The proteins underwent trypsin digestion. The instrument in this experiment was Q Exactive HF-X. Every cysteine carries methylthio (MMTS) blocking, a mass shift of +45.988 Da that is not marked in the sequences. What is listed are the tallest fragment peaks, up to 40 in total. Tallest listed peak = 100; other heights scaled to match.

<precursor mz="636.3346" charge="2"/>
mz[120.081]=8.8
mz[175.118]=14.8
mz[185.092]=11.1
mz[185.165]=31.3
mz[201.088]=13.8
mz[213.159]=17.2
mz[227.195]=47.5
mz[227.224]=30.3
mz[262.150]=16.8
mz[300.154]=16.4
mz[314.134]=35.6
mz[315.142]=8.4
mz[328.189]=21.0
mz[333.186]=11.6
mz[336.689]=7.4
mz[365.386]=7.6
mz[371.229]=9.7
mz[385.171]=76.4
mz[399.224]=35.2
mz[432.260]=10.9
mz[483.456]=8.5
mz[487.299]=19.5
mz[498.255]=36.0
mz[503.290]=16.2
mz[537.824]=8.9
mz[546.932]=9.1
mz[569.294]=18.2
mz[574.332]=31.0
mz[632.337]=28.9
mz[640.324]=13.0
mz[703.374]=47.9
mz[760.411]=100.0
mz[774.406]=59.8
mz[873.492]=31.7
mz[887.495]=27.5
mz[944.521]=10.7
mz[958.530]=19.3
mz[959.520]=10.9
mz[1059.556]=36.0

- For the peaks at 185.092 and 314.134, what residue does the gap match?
  The difference is 129.042, which corresponds to glutamate (E), residue mass 129.043.

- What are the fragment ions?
  175.118 y1 +R
262.150 y2 +S
333.186 y3 +A
432.260 y4 +V
503.290 y5 +A
632.337 y6 +E
703.374 y7 +A
774.406 y8 +A
887.495 y9 +L
958.530 y10 +A
185.092 b2 +(+42.01)-AA
314.134 b3 +E
385.171 b4 +A
498.255 b5 +L
569.294 b6 +A
640.324 b7 +A
201.088 int(AE)
300.154 int(EAV)

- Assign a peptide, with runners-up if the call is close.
  (+42.01)-AAEALAAEAVASR
Certainty: 99%

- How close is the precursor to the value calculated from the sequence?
  The error is +2.3 ppm relative to the theoretical m/z of 636.3331.

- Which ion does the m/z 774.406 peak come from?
  m/z 774.406 = y8; the last 8 residues (AAEAVASR), charge 1+.

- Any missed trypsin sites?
  There are none.

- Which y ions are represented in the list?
  y1, y2, y3, y4, y5, y6, y7, y8, y9 and y10.